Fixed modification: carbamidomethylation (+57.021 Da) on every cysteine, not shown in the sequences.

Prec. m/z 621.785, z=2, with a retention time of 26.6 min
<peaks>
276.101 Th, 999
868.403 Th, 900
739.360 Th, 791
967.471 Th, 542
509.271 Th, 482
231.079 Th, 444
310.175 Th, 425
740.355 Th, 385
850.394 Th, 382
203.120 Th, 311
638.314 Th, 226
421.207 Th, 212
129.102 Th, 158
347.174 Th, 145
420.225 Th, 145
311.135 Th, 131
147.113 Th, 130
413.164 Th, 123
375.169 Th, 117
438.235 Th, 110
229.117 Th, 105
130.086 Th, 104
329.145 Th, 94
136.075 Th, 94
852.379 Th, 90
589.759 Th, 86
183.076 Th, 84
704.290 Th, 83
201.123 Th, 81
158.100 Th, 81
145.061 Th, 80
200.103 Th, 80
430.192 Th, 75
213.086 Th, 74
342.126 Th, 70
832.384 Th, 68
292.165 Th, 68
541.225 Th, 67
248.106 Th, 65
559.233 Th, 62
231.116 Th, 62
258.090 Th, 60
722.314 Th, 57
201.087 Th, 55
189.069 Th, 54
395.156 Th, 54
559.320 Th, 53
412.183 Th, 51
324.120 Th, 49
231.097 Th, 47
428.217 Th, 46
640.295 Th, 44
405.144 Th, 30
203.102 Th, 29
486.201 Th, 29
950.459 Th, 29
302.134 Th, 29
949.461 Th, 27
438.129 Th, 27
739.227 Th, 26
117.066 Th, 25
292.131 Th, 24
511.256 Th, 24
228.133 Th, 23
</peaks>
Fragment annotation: 147.113 -> y1 +K; 310.175 -> y2 +Y; 438.235 -> y3 +Q; 509.271 -> y4 +A; 638.314 -> y5 +E; 739.360 -> y6 +T; 868.403 -> y7 +Q(+0.98); 967.471 -> y8 +V; 145.061 -> b2 +SG; 276.101 -> b3 +M; 375.169 -> b4 +V; 129.102 -> y1-H2O; 130.086 -> y1-NH3; 292.165 -> y2-H2O; 420.225 -> y3-H2O; 421.207 -> y3-NH3; 850.394 -> y7-H2O; 949.461 -> y8-H2O; 258.090 -> b3-H2O; 486.201 -> b5-H2O; 117.066 -> a2; 248.106 -> a3; 347.174 -> a4; 183.076 -> EA-H2O internal; 189.069 -> GM internal; 200.103 -> AQ internal; 201.087 -> EA internal; 201.123 -> VQ(+0.98)-CO internal; 203.102 -> Q(+0.98)T-CO internal; 203.120 -> MV-CO internal; 213.086 -> Q(+0.98)T-H2O internal; 229.117 -> VQ(+0.98) internal; 231.097 -> Q(+0.98)T internal; 231.116 -> MV internal; 292.131 -> QY internal; 302.134 -> TEA internal; 311.135 -> EAQ-H2O internal; 329.145 -> EAQ internal; 430.192 -> TEAQ internal; 136.075 -> immonium Y; 950.459 -> y8-H2O isotope
Call: SGMVQ(+0.98)TEAQYK 99%
Mods: deamidation on Q5; Formula: C52H83N13O20S; Calculated mass: 1241.5598 Da; Bond coverage: 9 of 10; Taxon: Homo sapiens; Precursor neutral mass: 1241.555 Da

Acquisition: The origin of the sample is Homo sapiens. The enzyme used for digestion was trypsin. Fragmentation type: HCD.